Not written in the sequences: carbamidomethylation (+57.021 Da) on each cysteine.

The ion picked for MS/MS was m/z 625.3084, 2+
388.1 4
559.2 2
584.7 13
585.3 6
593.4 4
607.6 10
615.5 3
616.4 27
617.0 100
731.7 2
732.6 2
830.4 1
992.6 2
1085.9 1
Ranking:
- QEM[+15.9949]LDDVQKK, 90%
PTMs: oxidation on M3
Formula: C51H88N14O20S
Theoretical neutral mass: 1248.6020 Da
Mass error: +0.2 ppm
Organism: Homo sapiens
Order not fixed by the main ion series: Q1-E2, M3-K10
Fragment matches: 388.1: b(3)-NH3, 615.5: b(5)-H2O, 830.4: b(7)-NH3, 992.6: y(8)

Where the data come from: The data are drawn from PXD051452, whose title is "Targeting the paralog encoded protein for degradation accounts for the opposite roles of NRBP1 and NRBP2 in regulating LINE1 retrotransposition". organism=Homo sapiens. Sample details: strain: MCF-7; material: cells; extract: immunoprecipitate, in-gel trypsin digest. The proteins had been digested by trypsin. The fragment scans are low resolution (about ±0.5 m/z).